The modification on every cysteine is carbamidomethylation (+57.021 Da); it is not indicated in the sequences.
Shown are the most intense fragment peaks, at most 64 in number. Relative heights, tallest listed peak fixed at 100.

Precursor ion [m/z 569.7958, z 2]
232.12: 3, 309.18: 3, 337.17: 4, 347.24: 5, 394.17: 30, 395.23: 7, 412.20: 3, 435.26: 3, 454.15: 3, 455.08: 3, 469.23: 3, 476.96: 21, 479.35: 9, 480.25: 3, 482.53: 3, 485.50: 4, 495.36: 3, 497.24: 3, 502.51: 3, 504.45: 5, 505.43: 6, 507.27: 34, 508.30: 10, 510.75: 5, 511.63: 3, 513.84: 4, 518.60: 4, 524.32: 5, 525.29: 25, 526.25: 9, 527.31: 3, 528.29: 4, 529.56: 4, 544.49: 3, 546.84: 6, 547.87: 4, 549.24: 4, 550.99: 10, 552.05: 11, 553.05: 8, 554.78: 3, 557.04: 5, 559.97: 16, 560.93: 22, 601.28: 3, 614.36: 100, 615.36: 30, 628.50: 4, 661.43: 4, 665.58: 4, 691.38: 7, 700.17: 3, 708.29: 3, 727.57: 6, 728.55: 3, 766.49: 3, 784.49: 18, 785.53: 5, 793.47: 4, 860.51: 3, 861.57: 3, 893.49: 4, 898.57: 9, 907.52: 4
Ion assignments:
- y2, 232.12
- y3, 347.24
- y6, 614.36
- y8, 784.49
- y10++, 476.96
- b5, 412.20
- b6, 525.29
- b10, 907.52
- y8-H2O, 766.49
- b4-H2O, 337.17
- b5-H2O, 394.17
- b6-H2O, 507.27
- b8-H2O, 661.43
- precursor-H2O++, 560.93
- b6-H2O M+1, 508.30
- b6 M+1, 526.25
- y6 M+1, 615.36
- y8 M+1, 785.53
Suggested sequence: EGPAGLPGIDGR (99%)
Molecular formula: C48H79N15O17 | Precursor mass error: -0.7 ppm | Intensity explained: 61% | Bond coverage: 6 of 11 | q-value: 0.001 | Protein match: Alpha2 chain of type I collagen (COL1A2, A0A1S7J1Y9) | Position in protein: 465-476

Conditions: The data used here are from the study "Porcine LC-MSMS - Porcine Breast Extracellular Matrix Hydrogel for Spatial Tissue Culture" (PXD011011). The sample was prepared from Sus scrofa domesticus. Recorded for this sample: material: decellularized breast fatty tissue extracellular matrix. Digest: trypsin. Data were collected on LTQ Orbitrap Elite. Fragment m/z values are accurate only to about 0.5.